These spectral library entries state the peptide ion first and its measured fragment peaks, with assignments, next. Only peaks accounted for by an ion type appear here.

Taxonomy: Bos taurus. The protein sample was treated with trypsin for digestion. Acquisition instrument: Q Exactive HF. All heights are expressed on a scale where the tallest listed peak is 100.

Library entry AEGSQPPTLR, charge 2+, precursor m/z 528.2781
74.06 3 Imm-T
84.04 5 Imm-E-H2O
86.10 7 Imm-L/I
101.07 17 Imm-Q
102.06 9 Imm-E
173.09 39 a2+
175.12 9 y1+
201.09 36 b2+
255.11 8 internal GSQ-H2O
258.11 13 b3+
273.12 6 internal GSQ
292.18 10 y5++
327.13 4 b4-H2O+
345.14 5 b4+
347.21 5 y6-H2O++
455.19 5 b5-H2O+
486.30 10 y4+
566.33 3 y5-NH3+
583.36 100 y5+
694.39 2 y6-NH3+
711.42 9 y6+
798.44 6 y7+
838.43 2 y8-NH3+
855.47 27 y8+
Confidence in the match: 99%

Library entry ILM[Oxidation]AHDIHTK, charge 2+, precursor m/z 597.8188
84.08 26 Imm-K-NH3
86.10 100 Imm-L/I
101.11 6 Imm-K
110.07 21 Imm-H
129.10 46 y1-H2O+
130.09 13 y1-NH3+
147.11 37 y1+
199.18 84 a2+
219.08 8 internal M[Oxidation]A
227.18 39 b2+
230.15 10 y2-H2O+
248.16 68 y2+
251.15 10 internal IH
261.13 6 internal LM[Oxidation]
310.21 8 b3-CH4SO+
367.21 9 y3-H2O+
374.21 11 b3+
375.70 12 y6++
385.22 22 y3+
411.22 7 y7++
452.74 42 y8-CH4SO++
474.24 8 b8++
475.73 23 y8-H2O++
480.30 7 y4-H2O+
484.73 54 y8++
498.31 18 y4+
509.28 28 y9-CH4SO++
524.77 9 b9++
532.27 15 y9-H2O++
541.28 40 y9++
565.82 66 precursor-CH4SO++
588.81 23 precursor-H2O++
613.33 20 y5+
633.34 8 b6-CH4SO+
697.34 17 b6+
750.38 32 y6+
803.42 10 y7-H2O+
810.42 10 b7+
821.43 40 y7+
904.46 28 y8-CH4SO+
947.49 8 b8+
968.45 24 y8+
Confidence in the match: 99%

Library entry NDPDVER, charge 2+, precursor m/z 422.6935
70.07 100 Imm-P
72.08 34 Imm-V
84.04 11 Imm-E-H2O
87.06 10 a1+
88.04 12 Imm-D
102.05 5 Imm-E
158.09 6 y1-NH3+
175.12 13 y1+
202.08 17 a2+
230.08 15 b2+
304.16 5 y2+
308.16 30 y5++
403.23 12 y3+
518.26 11 y4+
615.31 27 y5+
Confidence in the match: 98%

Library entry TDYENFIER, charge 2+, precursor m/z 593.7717
84.04 17 Imm-E-H2O
86.10 100 Imm-L/I
87.06 5 Imm-N
102.06 30 Imm-E
120.08 35 Imm-F
136.08 79 Imm-Y
158.09 5 y1-NH3+
175.12 26 y1+
189.09 24 a2+
199.07 11 b2-H2O+
217.08 42 b2+
304.16 9 y2+
362.14 6 b3-H2O+
380.14 5 b3+
417.24 16 y3+
564.32 12 y4+
678.36 35 y5+
789.37 7 y6-H2O+
807.40 35 y6+
970.46 32 y7+
1085.48 6 y8+
Confidence in the match: 99%